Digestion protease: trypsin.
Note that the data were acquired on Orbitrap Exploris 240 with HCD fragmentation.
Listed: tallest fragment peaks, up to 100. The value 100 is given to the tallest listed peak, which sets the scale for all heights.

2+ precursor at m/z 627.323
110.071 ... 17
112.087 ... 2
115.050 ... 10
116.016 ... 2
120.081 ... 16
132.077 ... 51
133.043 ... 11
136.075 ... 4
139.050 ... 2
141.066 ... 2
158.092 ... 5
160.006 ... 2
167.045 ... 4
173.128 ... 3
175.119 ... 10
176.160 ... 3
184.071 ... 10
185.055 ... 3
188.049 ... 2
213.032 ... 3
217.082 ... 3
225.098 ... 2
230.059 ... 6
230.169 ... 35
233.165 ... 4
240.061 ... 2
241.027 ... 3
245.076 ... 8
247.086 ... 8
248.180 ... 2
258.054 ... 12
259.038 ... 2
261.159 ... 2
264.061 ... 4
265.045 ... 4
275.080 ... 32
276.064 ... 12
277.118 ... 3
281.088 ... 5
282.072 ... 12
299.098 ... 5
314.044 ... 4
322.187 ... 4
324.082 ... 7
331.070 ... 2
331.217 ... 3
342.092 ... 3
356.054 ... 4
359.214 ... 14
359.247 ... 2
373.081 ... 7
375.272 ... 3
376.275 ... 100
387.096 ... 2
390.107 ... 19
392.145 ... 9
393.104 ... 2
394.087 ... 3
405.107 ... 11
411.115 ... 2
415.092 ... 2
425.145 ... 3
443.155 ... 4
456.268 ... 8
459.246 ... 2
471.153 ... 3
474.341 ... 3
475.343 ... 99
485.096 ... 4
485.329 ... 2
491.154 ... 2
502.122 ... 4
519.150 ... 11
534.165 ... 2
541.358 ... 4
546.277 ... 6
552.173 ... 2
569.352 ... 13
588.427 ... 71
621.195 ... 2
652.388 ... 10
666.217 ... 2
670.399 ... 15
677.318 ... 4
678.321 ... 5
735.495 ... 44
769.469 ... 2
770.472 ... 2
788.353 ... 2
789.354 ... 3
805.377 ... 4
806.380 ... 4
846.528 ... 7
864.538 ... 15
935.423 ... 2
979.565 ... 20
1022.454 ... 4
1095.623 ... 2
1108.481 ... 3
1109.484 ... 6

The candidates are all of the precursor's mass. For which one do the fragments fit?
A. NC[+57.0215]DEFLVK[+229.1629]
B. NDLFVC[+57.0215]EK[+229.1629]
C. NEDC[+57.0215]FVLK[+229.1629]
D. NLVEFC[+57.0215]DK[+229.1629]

A; NC[+57.0215]DEFLVK[+229.1629]. Count the b and y ions that match: 10 for A, 1 for B, 5 for C and 1 for D.

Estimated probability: 0.99
Peak labels:
ion	m/z
y1+	376.275
y2+	475.343
y3+	588.427
y4+	735.495
intact tag	230.169
b2+	275.080
y6+	979.565
b3+	390.107
F immonium	120.081
y5+	864.538
b2-NH3+	258.054
internal C[+57.0215]D	276.064
C(cam) immonium	133.043
b4+	519.150
internal C[+57.0215]DE	405.107
internal DEF	392.145
internal DE	245.076
a2+	247.086
b3-NH3+	373.081
y5-H2O+	846.528
internal FL-CO	233.165
b4-NH3+	502.122
internal DE-CO	217.082
internal EF	277.118
a4+	491.154
internal FL	261.159
b5+	666.217
internal C[+57.0215]DEF	552.173
y1-NH3+	359.247
internal C[+57.0215]DE-H2O	387.096